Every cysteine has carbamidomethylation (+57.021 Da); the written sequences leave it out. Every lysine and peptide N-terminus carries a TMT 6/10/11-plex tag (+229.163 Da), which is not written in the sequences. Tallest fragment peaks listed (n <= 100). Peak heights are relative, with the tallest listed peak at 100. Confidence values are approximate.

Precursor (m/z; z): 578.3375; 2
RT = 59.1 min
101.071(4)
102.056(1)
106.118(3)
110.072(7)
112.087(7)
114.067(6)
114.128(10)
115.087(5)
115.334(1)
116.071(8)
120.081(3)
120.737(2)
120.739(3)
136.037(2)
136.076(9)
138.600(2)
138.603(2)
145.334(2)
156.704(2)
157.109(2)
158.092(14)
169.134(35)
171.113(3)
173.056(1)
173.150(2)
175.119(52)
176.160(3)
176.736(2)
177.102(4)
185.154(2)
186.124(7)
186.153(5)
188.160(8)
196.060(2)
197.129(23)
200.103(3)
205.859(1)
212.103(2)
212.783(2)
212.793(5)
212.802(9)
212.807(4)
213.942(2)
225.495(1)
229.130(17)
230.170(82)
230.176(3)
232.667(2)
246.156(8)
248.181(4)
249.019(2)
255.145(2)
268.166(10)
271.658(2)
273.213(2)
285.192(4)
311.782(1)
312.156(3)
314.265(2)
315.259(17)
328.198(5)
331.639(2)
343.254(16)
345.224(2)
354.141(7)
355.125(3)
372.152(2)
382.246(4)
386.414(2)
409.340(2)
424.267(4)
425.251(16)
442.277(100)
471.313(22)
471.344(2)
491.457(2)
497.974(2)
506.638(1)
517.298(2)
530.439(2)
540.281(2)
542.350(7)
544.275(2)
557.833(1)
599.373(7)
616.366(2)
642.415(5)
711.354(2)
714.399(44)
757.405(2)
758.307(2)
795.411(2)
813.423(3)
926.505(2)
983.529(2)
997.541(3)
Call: IQAGDPVAR
Certainty: very strong
Formula: C47[13C]4H87N14[15N]O15
Monoisotopic mass: 1154.6611 Da
Mass error: -0.5 ppm
Explained intensity: 72%
Source protein: DNA-directed RNA polymerases I, II, and III subunit RPABC1 (Polr2E, Q7JZF5)
Position in protein: 173-181
Taxon: Drosophila melanogaster
Residues whose order the peaks leave open: none
Interpreted peaks:
y4 442.277
whole tag 230.170
y1 175.119
b5 714.399
internal-PV-CO 169.134
internal-PV 197.129
b2 471.313
y2-NH3 229.130
a1 315.259
y4-NH3 425.251
b1 343.254
y1-NH3 158.092
internal-PVA 268.166
y2 246.156
b3 542.350
b4 599.373
imm R-NH3 112.087
y3-NH3 328.198
y4-H2O 424.267
imm Q 101.071
internal-VA 171.113
internal-QA 200.103
internal-DPV 312.156
y8 813.423
y1-H2O 157.109
y3 345.224
y8-H2O 795.411
internal-QAGD 372.152
y5-NH3 540.281
internal-GD 173.056

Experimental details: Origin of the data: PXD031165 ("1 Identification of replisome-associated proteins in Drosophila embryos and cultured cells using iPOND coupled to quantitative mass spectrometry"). The analysed material came from Drosophila melanogaster. Experimental condition: material: whole embryos; time: 3-5 h after egg laying (post-MZT); extract: iPOND streptavidin pull-down of EdU-labelled nascent chromatin; multiplexed conditions: EdU pulse and thymidine chase replicates. The digest was prepared with trypsin. The experiment used HCD for fragmentation.